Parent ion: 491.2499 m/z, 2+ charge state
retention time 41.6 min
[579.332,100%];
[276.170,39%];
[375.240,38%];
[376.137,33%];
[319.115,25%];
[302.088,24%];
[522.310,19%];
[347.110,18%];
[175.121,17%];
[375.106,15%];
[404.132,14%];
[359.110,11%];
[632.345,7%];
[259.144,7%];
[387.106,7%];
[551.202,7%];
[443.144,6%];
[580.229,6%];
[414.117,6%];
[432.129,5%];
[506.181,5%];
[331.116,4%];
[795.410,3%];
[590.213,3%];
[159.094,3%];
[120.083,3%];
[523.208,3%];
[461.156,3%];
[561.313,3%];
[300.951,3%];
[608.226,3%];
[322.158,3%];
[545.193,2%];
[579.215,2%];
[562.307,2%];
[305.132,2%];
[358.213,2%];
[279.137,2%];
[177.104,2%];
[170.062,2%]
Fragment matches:
  175.121 y1
  632.345 y6
  795.410 y7
  322.158 a2
  159.094 immonium W
Proposed peptides:
1. WYALSGER (90%)
PTMs: none | Precursor mass error: +13.9 ppm | Explained intensity: 7% | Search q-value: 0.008 | Observed mass: 980.485 Da | Residues whose order the peaks leave open: A3-E7

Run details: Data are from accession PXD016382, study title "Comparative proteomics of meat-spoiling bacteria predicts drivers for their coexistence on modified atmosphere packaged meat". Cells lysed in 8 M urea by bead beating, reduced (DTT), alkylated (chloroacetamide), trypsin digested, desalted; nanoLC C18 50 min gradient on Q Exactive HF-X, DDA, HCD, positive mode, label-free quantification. The digestion used trypsin. Instrument used: Q Exactive HF-X. Fragmentation used: HCD.